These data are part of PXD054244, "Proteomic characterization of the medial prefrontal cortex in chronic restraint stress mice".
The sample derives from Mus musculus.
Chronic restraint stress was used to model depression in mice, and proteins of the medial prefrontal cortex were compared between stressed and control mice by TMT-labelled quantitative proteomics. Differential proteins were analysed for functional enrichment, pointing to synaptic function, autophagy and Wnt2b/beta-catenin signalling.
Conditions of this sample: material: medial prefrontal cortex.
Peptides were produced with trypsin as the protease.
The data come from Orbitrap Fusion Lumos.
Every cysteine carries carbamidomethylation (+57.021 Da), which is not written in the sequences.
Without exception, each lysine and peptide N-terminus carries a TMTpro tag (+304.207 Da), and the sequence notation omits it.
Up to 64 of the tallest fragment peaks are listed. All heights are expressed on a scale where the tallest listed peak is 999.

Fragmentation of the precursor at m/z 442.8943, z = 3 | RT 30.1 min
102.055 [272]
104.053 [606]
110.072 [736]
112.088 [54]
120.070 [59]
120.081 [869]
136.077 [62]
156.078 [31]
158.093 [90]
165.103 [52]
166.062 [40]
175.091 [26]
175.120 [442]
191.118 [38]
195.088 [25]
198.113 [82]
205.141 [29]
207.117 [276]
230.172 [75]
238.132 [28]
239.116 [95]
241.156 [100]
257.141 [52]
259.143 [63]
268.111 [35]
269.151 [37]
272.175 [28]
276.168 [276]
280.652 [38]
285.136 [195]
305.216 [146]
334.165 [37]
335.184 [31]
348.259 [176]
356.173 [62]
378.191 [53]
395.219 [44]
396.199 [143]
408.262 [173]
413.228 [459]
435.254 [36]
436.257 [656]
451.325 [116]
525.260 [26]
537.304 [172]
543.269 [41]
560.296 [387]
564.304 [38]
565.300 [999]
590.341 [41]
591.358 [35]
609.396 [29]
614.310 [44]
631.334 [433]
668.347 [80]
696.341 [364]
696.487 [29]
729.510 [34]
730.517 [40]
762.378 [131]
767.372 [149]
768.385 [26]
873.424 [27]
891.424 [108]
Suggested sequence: MEMAFHTR
P(correct): 99%
Other candidates: nothing close
PTMs: only the fixed ones | Elemental formula: C51[13C]7H92N14[15N]2O15S2 | Mass error: +4.9 ppm | Explained intensity: 86% | Bond coverage: 7 of 7 | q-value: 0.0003 | Protein match: Neurolysin, mitochondrial (Nln, Q91YP2) | Residues: 264-271 | Organism: Mus musculus | Measured neutral mass: 1325.661 Da
What each peak is:
y1: 175.120
y2: 276.168
y3: 413.228
y3^2+: 207.117
y4: 560.296
y4^2+: 280.652
y5: 631.334
y6: 762.378
y7: 891.424
b1: 436.257
b2: 565.300
b3: 696.341
b4: 767.372
y1-NH3: 158.093
y2-NH3: 259.143
y3-H2O: 395.219
y3-NH3: 396.199
y3-H2O^2+: 198.113
y4-NH3: 543.269
y5-NH3: 614.310
a1: 408.262
a2: 537.304
a3: 668.347
internal HT: 239.116
internal FH-CO: 257.141
internal FH: 285.136
internal AFH: 356.173
E immonium: 102.055
M immonium: 104.053
H immonium: 110.072
R-NH3 immonium: 112.088
F immonium: 120.081
tag ion: 305.216